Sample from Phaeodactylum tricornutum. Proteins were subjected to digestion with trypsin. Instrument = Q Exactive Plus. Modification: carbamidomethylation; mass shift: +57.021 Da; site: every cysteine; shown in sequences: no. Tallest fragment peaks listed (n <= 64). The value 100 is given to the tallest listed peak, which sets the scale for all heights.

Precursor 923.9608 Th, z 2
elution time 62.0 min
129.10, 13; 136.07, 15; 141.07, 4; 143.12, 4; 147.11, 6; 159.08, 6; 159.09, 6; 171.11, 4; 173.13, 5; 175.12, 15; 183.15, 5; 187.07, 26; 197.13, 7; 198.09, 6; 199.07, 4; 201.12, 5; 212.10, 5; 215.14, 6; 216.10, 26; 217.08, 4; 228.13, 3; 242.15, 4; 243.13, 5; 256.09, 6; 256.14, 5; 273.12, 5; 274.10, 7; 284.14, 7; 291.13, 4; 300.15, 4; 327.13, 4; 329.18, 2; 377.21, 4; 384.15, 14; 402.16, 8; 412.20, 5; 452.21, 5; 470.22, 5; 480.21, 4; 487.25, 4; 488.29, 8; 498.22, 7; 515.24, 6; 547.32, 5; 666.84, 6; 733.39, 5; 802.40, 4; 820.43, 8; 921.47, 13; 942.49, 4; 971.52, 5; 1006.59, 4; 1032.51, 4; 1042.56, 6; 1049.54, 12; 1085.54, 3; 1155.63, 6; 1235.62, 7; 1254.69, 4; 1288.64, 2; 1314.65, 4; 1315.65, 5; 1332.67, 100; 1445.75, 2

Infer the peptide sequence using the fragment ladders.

Precursor: m/z 923.9608; charge: 2+; neutral mass: 1845.907 Da.

From a start of water plus a proton (19.018), the y ions read from the C-terminal end:
y1 175.12: +156.10 = R
y3 377.21: +202.09 = possibly A + M, or T + T
y5 547.32: +170.11 = possibly A + V, or G + L/I
y6 733.39: +186.07 = W
y7 820.43: +87.04 = S
y8 921.47: +101.04 = T
y9 1049.54: +128.07 = Q
y10 1235.62: +186.08 = W
y11 1332.67: +97.05 = P
y12 1445.75: +113.08 = L/I
From the final y ion to the full peptide (MH+): 401.16 = an unread stretch

b-ion series, N-terminus onward, starting at 1.007 (a proton):
b(n) 187.07: +186.06 = possibly W, or A + D, or E + G
b(n) 274.10: +87.03 = S
b(n) 402.16: +128.06 = Q
b(n) 515.24: +113.08 = L/I

Together the steps give [186.06]SQLPWQTSW[170.11][202.09]R, with each open stretch written as its mass. Read L as L or I.

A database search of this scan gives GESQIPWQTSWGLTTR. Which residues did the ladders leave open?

186.06 Da is GE, whose residues add up to 186.064.
170.11 Da is GL, whose residues add up to 170.106.
202.09 Da is TT, whose residues add up to 202.095.
Calculated mass 1845.901 Da; observed 1845.907 Da.

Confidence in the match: 99%
Annotation: 143.12 [int(GL-CO)], 159.08 [a2], 159.09 [imm W], 171.11 [int(GL)], 175.12 [y1], 187.07 [b2], 197.13 [int(LT-H2O)], 198.09 [int(SQ-H2O)], 199.07 [int(ES-H2O)], 215.14 [int(LT)], 216.10 [int(SQ)], 217.08 [int(ES)], 242.15 [int(QI)], 256.09 [b3-H2O], 256.14 [int(PW-CO)], 274.10 [b3], 284.14 [int(PW)], 329.18 [int(SQI)], 377.21 [y3], 384.15 [b4-H2O], 402.16 [b4], 412.20 [int(PWQ)], 487.25 [a5], 498.22 [b5-NH3], 515.24 [b5], 547.32 [y5], 666.84 [y11++], 733.39 [y6], 820.43 [y7], 921.47 [y8], 1032.51 [y9-NH3], 1049.54 [y9], 1235.62 [y10], 1314.65 [y11-H2O], 1315.65 [y11-NH3], 1332.67 [y11], 1445.75 [y12]